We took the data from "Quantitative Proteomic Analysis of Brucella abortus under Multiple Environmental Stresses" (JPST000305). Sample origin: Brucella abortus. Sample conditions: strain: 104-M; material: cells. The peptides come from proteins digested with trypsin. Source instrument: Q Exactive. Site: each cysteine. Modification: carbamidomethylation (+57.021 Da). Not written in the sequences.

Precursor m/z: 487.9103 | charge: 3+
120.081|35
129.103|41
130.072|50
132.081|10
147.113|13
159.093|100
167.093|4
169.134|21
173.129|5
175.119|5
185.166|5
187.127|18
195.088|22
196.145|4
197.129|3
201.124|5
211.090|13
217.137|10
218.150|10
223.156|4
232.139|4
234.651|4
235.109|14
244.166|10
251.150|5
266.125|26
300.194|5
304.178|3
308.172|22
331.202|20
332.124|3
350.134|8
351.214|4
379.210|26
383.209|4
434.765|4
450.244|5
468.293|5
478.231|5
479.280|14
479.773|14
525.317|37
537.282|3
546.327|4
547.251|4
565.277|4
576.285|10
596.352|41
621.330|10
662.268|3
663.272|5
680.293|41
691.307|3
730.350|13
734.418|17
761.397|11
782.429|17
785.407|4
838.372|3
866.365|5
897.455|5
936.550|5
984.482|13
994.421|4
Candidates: {"KSDFSDWAGHIAK": 0.99}
Modifications: none
Molecular formula: C66H96N18O20
Monoisotopic mass: 1460.7048 Da
Mass error: +2.9 ppm
Explained intensity: 63%
Species: Brucella abortus
Observed mass: 1460.709 Da
Peak annotations: 147.113: y1; 218.150: y2; 468.293: y4; 234.651: y4²⁺; 525.317: y5; 596.352: y6; 782.429: y7; 897.455: y8; 984.482: y9; 478.231: b4; 680.293: b6; 866.365: b7; 994.421: b9; 129.103: y1-H2O; 201.124: y2-NH3; 383.209: y7-NH3²⁺; 547.251: b5-H2O; 662.268: b6-H2O; 663.272: b6-NH3; 838.372: a7; 167.093: int GH-CO; 195.088: int GH; 223.156: int HI-CO; 235.109: int FS; 251.150: int HI; 266.125: int AGH; 308.172: int GHI; 332.124: int SDF-H2O; 350.134: int SDF; 379.210: int AGHI; 120.081: imm F; 159.093: imm W